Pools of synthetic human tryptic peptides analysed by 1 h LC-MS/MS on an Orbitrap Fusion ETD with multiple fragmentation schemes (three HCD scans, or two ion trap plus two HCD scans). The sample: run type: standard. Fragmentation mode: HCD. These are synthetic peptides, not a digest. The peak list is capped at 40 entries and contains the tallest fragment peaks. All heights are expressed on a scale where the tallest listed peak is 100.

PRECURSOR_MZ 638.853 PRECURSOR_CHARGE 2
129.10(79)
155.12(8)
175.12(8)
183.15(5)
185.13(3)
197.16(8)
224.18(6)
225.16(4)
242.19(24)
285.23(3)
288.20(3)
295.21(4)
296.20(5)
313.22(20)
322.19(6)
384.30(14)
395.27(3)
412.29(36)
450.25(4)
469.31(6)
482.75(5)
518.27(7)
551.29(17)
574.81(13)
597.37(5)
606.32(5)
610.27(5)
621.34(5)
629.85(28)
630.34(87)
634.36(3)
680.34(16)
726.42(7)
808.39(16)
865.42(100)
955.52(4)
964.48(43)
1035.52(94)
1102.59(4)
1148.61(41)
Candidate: KLAVGQETQFR
Assignment confidence: 0.99
Molecular formula: C56H93N17O17; Monoisotopic mass: 1275.6935 Da; Share of listed intensity explained: 84%; Backbone bonds with an ion: 10 of 10; Measured neutral mass: 1275.691 Da
Peak labels:
129.10(79) = ?
155.12(8) = ?
175.12(8) = y1
183.15(5) = ?
185.13(3) = int LA
197.16(8) = ?
224.18(6) = b2-H2O
225.16(4) = b2-NH3
242.19(24) = b2
285.23(3) = a3
288.20(3) = ?
295.21(4) = b3-H2O
296.20(5) = b3-NH3
313.22(20) = b3
322.19(6) = y2
384.30(14) = a4
395.27(3) = b4-NH3
412.29(36) = b4
450.25(4) = y3
469.31(6) = b5
482.75(5) = y8^2
518.27(7) = y9^2
551.29(17) = y4
574.81(13) = y10^2
597.37(5) = b6
606.32(5) = ?
610.27(5) = ?
621.34(5) = ?
629.85(28) = prec-H2O^2
630.34(87) = prec-NH3^2
634.36(3) = ?
680.34(16) = y5
726.42(7) = b7
808.39(16) = y6
865.42(100) = y7
955.52(4) = b9
964.48(43) = y8
1035.52(94) = y9
1102.59(4) = b10
1148.61(41) = y10